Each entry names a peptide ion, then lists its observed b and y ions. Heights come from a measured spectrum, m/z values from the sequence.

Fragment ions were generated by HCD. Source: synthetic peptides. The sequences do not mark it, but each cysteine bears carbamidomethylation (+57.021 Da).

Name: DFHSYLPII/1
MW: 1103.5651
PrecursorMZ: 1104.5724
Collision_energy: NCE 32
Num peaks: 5
342.239 28 y3
400.162 100 b3
487.194 72 b4
650.257 75 b5
763.341 74 b6

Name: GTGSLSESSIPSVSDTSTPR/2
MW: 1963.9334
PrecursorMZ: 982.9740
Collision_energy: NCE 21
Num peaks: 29
272.172 5 y2
303.130 1 b4
373.219 2 y3
416.214 3 b5
460.251 1 y4
503.246 2 b6
561.299 3 y5
580.301 1 y11++
632.289 4 b7
667.333 1 y13++
676.326 2 y6
719.321 3 b8
763.358 11 y7
775.371 1 y15++
806.353 4 b9
862.427 1 y8
903.939 1 y18++
919.437 20 b10
949.458 2 y9
1016.490 1 b11
1046.511 100 y10
1159.595 6 y11
1202.590 2 b13
1246.627 6 y12
1333.659 7 y13
1404.649 1 b15
1462.702 3 y14
1549.734 4 y15
1693.776 1 b18

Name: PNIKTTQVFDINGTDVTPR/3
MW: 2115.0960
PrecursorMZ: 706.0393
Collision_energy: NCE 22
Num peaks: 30
212.103 6 b2
272.172 18 y2
325.187 6 b3
373.219 17 y3
430.217 7 y8++
441.756 19 b8++
453.282 3 b4
472.288 9 y4
486.759 11 y9++
515.290 18 b9++
572.803 100 b10++
587.315 19 y5
617.807 11 y11++
629.346 29 b11++
667.341 4 y12++
686.367 41 b12++
688.362 30 y6
714.878 9 b13++
745.384 55 y7
783.436 7 b7
822.915 12 b15++
859.427 77 y8
872.449 7 b16++
882.504 19 b8
972.511 19 y9
1029.573 5 b9
1087.538 16 y10
1144.600 16 b10
1234.606 6 y11
1257.684 5 b11